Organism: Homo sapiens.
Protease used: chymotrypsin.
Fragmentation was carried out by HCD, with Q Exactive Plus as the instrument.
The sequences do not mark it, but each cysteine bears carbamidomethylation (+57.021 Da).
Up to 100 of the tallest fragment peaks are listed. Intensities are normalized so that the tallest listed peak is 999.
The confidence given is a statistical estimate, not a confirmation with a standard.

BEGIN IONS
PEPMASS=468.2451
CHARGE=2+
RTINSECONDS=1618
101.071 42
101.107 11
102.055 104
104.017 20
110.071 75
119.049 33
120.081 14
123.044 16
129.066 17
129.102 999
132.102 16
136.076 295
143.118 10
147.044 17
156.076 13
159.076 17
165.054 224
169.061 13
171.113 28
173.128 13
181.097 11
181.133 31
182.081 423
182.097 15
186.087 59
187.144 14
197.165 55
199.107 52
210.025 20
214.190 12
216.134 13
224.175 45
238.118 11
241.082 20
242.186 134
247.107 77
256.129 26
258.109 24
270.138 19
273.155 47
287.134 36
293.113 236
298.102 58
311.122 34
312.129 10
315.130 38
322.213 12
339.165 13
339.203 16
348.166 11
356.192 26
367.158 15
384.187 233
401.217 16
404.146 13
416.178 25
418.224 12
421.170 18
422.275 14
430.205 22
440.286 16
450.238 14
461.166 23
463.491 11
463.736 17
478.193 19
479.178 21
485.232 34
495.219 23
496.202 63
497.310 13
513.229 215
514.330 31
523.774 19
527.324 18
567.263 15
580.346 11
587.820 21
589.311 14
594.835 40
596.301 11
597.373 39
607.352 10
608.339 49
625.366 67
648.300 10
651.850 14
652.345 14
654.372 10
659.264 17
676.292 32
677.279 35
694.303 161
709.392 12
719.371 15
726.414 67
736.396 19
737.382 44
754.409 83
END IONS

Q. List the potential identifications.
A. KIPTGQEY - 0.99

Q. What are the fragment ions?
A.
y_1: 182.08
imm. Y: 136.08
y_2-H2O: 293.11
internal PTGQ: 384.19
internal PTGQE: 513.23
y_6: 694.30
b_2: 242.19
imm. E: 102.06
b_7: 754.41
a_7: 726.41
b_6: 625.37
y_4: 496.20
b_6-NH3: 608.34
b_2-H2O: 224.18
b_7-NH3: 737.38
imm. Q: 101.07
a_6: 597.37
internal GQE: 315.13
internal TGQ: 287.13
y_6-NH3: 677.28
y_2: 311.12
y_6-H2O: 676.29
internal PTG: 256.13
internal TGQE: 416.18
y_4-NH3: 479.18
y_4-H2O: 478.19
b_7-H2O: 736.40
y_3-H2O: 421.17
b_4: 440.29
b_4-H2O: 422.28
b_5: 497.31
a_2: 214.19
b_3-NH3: 322.21
internal PTG-H2O: 238.12
a_1: 101.11
b_6-H2O: 607.35

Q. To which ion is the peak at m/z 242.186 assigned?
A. mz=242.186; ion=b_2; description=the first 2 residues (KI), charge 1+

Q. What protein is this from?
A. Calcium/calmodulin-dependent protein kinase type II subunit delta (CAMK2D, Q13557), residues 33 to 40.

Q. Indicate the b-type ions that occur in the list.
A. b2, b4, b5, b6 and b7.

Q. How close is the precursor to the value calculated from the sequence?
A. The deviation from the calculated m/z of 468.2453 is -0.4 ppm.